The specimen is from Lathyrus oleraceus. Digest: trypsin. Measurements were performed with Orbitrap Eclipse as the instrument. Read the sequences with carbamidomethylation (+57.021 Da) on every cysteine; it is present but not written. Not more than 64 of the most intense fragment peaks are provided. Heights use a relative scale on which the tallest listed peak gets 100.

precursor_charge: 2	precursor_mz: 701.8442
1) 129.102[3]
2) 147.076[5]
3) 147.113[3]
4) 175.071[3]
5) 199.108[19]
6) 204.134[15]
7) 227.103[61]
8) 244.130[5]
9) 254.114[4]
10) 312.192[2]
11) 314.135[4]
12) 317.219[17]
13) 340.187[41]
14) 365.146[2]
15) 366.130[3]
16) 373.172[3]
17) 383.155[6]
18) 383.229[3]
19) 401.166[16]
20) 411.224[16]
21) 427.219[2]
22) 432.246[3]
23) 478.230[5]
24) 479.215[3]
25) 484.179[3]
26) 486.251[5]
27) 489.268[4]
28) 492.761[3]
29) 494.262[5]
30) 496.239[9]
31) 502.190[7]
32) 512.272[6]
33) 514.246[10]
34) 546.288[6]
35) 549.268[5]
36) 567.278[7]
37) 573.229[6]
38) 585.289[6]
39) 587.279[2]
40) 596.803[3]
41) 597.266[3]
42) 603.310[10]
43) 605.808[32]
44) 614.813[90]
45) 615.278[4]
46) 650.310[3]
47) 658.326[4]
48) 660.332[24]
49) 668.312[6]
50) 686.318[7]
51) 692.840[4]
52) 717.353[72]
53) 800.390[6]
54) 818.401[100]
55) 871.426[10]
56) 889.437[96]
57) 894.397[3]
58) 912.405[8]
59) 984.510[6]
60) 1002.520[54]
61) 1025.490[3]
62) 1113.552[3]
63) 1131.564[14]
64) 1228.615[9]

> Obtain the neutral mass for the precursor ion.
The expression (m/z − 1.00728) × 2 evaluates to 1401.674 Da.

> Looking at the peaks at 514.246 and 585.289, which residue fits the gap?
Between the peaks lies a gap of 71.043, matching alanine (A), for which the residue mass is 71.037.

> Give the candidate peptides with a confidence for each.
SSPELATGGGGGDIGK [very high]

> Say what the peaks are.
y1 = 147.113 | y2 = 204.134 | y3 = 317.219 | y4 = 432.246 | y5 = 489.268 | y6 = 546.288 | y7 = 603.310 | y8 = 660.332 | y9 = 717.353 | y10 = 818.401 | y11 = 889.437 | y12 = 1002.520 | y13 = 1131.564 | y14 = 1228.615 | y14++ = 614.813 | y15++ = 658.326 | b2 = 175.071 | b4 = 401.166 | b5 = 514.246 | b6 = 585.289 | y1-H2O = 129.102 | y11-H2O = 871.426 | y12-H2O = 984.510 | y12-H2O++ = 492.761 | y13-H2O = 1113.552 | y14-H2O++ = 605.808 | b3-H2O = 254.114 | b4-H2O = 383.155 | b5-H2O = 496.239 | b6-H2O = 567.278 | a2 = 147.076 | a3 = 244.130 | a4 = 373.172 | prec-H2O++ = 692.840 | PE-CO internal = 199.108 | PE internal = 227.103 | SPE internal = 314.135 | PEL internal = 340.187 | PELA internal = 411.224 | SPEL internal = 427.219 | PELAT internal = 512.272